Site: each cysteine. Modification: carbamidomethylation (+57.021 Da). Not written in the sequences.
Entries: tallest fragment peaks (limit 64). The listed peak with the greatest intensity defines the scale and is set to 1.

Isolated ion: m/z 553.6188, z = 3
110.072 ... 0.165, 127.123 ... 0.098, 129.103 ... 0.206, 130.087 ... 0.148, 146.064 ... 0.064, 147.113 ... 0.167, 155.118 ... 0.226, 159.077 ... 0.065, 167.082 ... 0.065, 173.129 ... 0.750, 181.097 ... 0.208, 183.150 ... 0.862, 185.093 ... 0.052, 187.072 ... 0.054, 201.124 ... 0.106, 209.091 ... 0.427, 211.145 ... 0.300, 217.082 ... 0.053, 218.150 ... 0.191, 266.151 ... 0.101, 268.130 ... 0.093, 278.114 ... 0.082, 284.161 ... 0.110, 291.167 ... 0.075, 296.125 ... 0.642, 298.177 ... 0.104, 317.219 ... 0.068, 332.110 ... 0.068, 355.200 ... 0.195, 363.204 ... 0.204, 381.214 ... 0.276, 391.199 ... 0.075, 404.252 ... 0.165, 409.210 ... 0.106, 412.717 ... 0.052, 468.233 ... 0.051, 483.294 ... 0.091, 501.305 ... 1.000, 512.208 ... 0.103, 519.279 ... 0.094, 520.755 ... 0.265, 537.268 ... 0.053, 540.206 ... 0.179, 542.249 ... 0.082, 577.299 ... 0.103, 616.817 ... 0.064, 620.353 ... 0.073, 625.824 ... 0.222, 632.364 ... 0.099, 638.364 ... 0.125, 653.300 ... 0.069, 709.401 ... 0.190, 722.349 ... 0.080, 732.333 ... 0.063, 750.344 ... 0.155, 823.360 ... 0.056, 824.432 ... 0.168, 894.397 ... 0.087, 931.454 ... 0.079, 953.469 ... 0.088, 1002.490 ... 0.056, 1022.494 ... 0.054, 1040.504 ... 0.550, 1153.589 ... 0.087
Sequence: [-17.0265]-QPSLPLSEDAHPSVAK
Conf.: confident, 99%
Runners-up: none in contention
PTMs: cyclisation to pyroglutamate on the N-terminus | Chemical formula: C73H115N19O25 | Matched intensity: 76% | Bond coverage: 14 of 15 | Protein match: BAG family molecular chaperone regulator 5 (BAG5, Q9UL15) | Residues: 170-185 | Protein's organism: Homo sapiens | Residues whose order the peaks leave open: Q1-P2
Peak identities:
m/z 147.113: y1+
m/z 218.150: y2+
m/z 317.219: y3+
m/z 404.252: y4+
m/z 501.305: y5+
m/z 638.364: y6+
m/z 709.401: y7+
m/z 355.200: y7++
m/z 824.432: y8+
m/z 412.717: y8++
m/z 953.469: y9+
m/z 1040.504: y10+
m/z 520.755: y10++
m/z 1153.589: y11+
m/z 577.299: y11++
m/z 625.824: y12++
m/z 209.091: b2+
m/z 296.125: b3+
m/z 409.210: b4+
m/z 129.103: y1-H2O+
m/z 130.087: y1-NH3+
m/z 201.124: y2-NH3+
m/z 483.294: y5-H2O+
m/z 620.353: y6-H2O+
m/z 468.233: y9-H2O++
m/z 1022.494: y10-H2O+
m/z 616.817: y12-H2O++
m/z 278.114: b3-H2O+
m/z 391.199: b4-H2O+
m/z 181.097: a2+
m/z 268.130: a3+
m/z 381.214: a4+
m/z 159.077: int. DA-CO
m/z 167.082: int. PS-H2O
m/z 183.150: int. LP-CO
m/z 185.093: int. PS
m/z 187.072: int. DA
m/z 211.145: int. LP
m/z 217.082: int. SE
m/z 266.151: int. PSV-H2O
m/z 284.161: int. PSV
m/z 298.177: int. PSL
m/z 332.110: int. SED
m/z 542.249: int. PLSED
m/z 110.072: Imm-H

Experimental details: organism=Homo sapiens. Proteolysis was carried out with trypsin. How were the ions fragmented? By HCD.